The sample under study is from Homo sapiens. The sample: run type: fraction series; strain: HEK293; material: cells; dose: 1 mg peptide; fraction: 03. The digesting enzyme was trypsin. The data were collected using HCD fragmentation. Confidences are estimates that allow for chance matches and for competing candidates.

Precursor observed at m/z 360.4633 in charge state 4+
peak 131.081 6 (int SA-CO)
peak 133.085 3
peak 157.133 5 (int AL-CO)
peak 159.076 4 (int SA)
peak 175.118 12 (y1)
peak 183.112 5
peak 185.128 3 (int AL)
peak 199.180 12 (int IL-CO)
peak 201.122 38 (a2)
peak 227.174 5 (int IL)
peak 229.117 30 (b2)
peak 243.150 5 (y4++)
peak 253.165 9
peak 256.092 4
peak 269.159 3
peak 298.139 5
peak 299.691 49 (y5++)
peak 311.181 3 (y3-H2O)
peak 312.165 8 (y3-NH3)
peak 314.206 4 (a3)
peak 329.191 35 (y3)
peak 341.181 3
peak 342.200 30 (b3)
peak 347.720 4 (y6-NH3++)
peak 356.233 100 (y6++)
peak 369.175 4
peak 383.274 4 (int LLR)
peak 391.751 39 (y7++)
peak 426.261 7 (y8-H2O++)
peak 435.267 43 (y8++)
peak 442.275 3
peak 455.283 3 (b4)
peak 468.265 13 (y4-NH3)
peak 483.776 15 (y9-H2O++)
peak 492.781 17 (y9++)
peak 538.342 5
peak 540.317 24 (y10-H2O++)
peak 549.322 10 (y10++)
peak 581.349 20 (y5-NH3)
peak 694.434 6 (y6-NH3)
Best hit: IDILDSALLRPGR, 0.99
PTMs: none
Molecular formula: C63H111N19O19
Explained intensity: 93%
Bonds covered: 10 of 12
Species: Homo sapiens